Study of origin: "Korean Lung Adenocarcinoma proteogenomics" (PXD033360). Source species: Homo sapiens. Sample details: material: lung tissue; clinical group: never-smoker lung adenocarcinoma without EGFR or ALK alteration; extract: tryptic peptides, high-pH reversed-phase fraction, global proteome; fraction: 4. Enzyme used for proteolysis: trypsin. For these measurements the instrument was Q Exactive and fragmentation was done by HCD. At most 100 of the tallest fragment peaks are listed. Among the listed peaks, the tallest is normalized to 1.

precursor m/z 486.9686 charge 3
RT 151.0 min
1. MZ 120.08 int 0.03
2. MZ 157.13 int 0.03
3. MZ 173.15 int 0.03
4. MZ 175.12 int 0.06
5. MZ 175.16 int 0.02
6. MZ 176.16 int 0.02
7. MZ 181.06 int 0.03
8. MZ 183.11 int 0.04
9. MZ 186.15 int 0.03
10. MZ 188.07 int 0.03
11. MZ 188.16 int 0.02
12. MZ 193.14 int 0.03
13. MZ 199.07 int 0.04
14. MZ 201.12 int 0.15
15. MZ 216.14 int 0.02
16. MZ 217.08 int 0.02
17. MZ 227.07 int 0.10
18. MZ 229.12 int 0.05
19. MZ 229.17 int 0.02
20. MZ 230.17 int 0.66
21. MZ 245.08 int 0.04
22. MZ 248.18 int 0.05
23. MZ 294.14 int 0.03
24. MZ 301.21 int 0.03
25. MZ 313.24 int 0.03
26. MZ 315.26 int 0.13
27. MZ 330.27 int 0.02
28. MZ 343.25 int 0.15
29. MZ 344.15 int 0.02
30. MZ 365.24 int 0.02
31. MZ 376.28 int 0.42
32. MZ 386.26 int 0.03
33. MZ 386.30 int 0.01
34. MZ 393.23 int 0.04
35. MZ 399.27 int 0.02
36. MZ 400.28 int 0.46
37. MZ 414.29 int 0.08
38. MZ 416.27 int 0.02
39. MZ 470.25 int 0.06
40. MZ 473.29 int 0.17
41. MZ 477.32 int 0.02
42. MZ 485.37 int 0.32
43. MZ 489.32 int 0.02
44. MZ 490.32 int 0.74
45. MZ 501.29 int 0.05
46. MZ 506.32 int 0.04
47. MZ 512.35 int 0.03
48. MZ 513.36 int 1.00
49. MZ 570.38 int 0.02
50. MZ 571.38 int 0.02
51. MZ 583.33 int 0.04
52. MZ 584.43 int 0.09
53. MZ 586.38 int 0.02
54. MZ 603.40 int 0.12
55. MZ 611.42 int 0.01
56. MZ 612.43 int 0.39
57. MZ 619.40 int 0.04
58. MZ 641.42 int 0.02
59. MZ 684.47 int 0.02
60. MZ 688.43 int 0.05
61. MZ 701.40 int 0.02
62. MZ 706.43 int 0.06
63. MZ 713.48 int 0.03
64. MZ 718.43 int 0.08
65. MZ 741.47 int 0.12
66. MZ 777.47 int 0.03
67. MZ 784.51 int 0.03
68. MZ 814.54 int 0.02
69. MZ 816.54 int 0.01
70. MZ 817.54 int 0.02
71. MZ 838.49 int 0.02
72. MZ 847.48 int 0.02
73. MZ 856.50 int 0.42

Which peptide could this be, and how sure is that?
[TMT6plex]-IGLVEDLNK[TMT6plex] (99%)

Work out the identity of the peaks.
201.12 [int VE-CO], 217.08 [int ED-CO], 227.07 [int ED-H2O], 229.12 [int VE], 230.17 [tag ion], 245.08 [int ED], 315.26 [a1+], 343.25 [b1+], 344.15 [int VED], 376.28 [y1+], 400.28 [b2+], 473.29 [y2-NH3+], 485.37 [a3+], 490.32 [y2+], 513.36 [b3+], 584.43 [a4+], 586.38 [y3-NH3+], 603.40 [y3+], 612.43 [b4+], 701.40 [y4-NH3+], 718.43 [y4+], 741.47 [b5+], 838.49 [b6-H2O+], 847.48 [y5+], 856.50 [b6+]

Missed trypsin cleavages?
Missed cleavages: none.

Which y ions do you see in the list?
y1, y2, y3, y4 and y5.

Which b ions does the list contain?
b1, b2, b3, b4, b5 and b6.